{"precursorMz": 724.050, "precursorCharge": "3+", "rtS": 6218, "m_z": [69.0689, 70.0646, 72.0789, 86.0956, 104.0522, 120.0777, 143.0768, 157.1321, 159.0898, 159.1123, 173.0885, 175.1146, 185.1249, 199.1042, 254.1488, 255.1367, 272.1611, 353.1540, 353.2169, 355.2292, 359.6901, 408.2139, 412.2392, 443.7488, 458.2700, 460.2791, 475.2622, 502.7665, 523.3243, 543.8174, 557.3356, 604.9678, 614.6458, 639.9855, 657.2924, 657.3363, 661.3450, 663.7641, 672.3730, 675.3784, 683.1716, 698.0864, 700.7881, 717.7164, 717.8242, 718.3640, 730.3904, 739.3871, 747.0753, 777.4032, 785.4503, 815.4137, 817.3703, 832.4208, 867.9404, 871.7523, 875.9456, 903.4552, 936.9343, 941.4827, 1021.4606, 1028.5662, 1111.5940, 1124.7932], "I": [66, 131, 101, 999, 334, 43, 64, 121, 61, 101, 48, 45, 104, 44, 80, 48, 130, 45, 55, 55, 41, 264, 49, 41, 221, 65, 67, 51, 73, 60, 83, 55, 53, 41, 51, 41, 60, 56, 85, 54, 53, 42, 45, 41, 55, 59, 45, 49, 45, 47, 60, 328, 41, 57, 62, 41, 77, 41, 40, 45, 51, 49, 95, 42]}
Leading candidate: ALLGQTEIDLGIMPGWGGSVR
Confidence: good, 90%
Molecular formula: C96H156N26O29S | Calculated mass: 2169.1252 Da | Matched intensity: 50% | Stretches of unproven order: A1-L2, L3-G4, Q5-D9, L10-G11, I12-M13, G17-R21
Annotated peaks: imm P at 70.06; imm V at 72.08; imm L/I at 86.10; imm M at 104.05; a2 at 157.13; imm W at 159.09; b2 at 185.12; b4 at 355.23; y7++ at 359.69; y8++ at 408.21; y5 at 475.26; y6 at 661.35; y7 at 718.36; y8 at 815.41; b9 at 941.48; b11 at 1111.59

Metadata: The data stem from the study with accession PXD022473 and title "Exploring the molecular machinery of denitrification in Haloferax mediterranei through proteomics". Organism of origin: Haloferax mediterranei ATCC 33500. Sample conditions: strain: R-4 (ATCC 33500); material: membrane fraction (detergent micelles); genotype: wild type; treatment: anaerobic with 50 mM nitrate (denitrifying); time: 6 days anaerobic incubation; medium: 20% salt water with 0.5% yeast extract; extract: Triton X-100 solubilised membrane proteins; method: reversed-phase peptide LC, positive ESI QTOF, Auto MS/MS. Proteolytic enzyme: trypsin. Tandem mass spectra were obtained by CID.